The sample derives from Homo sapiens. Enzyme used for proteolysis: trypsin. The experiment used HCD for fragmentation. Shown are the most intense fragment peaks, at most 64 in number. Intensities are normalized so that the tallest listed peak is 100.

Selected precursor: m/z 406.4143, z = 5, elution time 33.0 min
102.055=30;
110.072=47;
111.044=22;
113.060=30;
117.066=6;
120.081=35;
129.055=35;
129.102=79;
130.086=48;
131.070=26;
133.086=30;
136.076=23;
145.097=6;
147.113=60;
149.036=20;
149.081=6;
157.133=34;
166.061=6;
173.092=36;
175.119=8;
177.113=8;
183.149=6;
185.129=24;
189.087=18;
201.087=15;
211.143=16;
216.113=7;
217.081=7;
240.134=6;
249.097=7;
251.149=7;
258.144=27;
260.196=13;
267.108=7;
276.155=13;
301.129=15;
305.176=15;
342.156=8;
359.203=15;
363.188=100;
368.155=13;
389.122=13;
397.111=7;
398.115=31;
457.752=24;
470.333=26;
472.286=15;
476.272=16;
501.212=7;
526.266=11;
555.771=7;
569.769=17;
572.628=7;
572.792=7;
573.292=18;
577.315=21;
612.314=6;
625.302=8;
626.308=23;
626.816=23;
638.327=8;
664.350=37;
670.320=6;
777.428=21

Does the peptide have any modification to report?
Negative.

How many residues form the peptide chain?
It contains 18 residues.

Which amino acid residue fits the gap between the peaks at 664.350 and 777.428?
Delta = 113.078; match: leucine or isoleucine (L/I) (residue mass 113.084).

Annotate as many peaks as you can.
y1 (147.113); y2 (276.155); y3 (363.188); y4 (476.272); y5 (577.315); y6 (664.350); y7 (777.428); y8^2+ (457.752); y10^2+ (572.792); b2 (185.129); b11^2+ (626.308); y1-H2O (129.102); y1-NH3 (130.086); y2-H2O (258.144); y3-H2O^2+ (173.092); a2 (157.133); internal-ST (189.087); internal-AE (201.087); internal-SE (217.081); internal-EH-H2O (249.097); internal-HL (251.149); internal-EH (267.108); internal-YH (301.129); internal-TEH (368.155); internal-AEYH (501.212); Imm-E (102.055); Imm-H (110.072); Imm-Y (136.076)

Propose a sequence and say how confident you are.
1. LAEYHAKATEHLSTLSEK 0.99

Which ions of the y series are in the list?
y1, y2, y3, y4, y5, y6, y7, y8 and y10.

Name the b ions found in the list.
b2 and b11.